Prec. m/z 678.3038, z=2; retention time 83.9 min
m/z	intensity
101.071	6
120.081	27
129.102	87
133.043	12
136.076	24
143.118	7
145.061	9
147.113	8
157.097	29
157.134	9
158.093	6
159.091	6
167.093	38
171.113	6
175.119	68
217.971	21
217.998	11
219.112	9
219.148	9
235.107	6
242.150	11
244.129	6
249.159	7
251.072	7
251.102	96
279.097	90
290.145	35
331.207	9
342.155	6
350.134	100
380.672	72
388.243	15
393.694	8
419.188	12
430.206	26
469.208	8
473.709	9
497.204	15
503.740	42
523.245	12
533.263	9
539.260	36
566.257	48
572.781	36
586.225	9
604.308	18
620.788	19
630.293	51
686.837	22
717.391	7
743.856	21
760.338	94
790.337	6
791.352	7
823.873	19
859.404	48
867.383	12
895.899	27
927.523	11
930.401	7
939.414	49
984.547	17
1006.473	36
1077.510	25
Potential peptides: {"DYAFVH[Carbamidomethyl]FEDR": "90%"}
Formula: C62H82N16O19 | Theoretical neutral mass: 1354.5942 Da | Precursor mass error: -0.9 ppm | Explained intensity: 59% | Protein: Heterogeneous nuclear ribonucleoprotein R (HNRNPR, O43390) | Position in protein: 375-384 | Neutral mass: 1354.593 Da | Order taken from the database: none
Annotation: 175.12 (y1), 290.15 (y2), 419.19 (y3), 566.26 (y4), 760.34 (y5), 380.67 (y5(2+)), 859.40 (y6), 430.21 (y6(2+)), 1006.47 (y7), 503.74 (y7(2+)), 1077.51 (y8), 539.26 (y8(2+)), 620.79 (y9(2+)), 279.10 (b2), 350.13 (b3), 497.20 (b4), 158.09 (y1-17), 251.10 (a2), 469.21 (a4), 219.11 (internal AF), 235.11 (internal YA), 342.16 (internal H[Carbamidomethyl]F), 586.23 (internal H[Carbamidomethyl]FED), 120.08 (F immonium), 136.08 (Y immonium)

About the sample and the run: Organism(s): Homo sapiens. Sample conditions: material: CD4+ T helper cells (TH0 culture); treatment: UV crosslinking; extract: oligo-dT RNA interactome capture eluate, RNase treated. Digested with trypsin. Instrument: Q Exactive HF; fragmentation: HCD.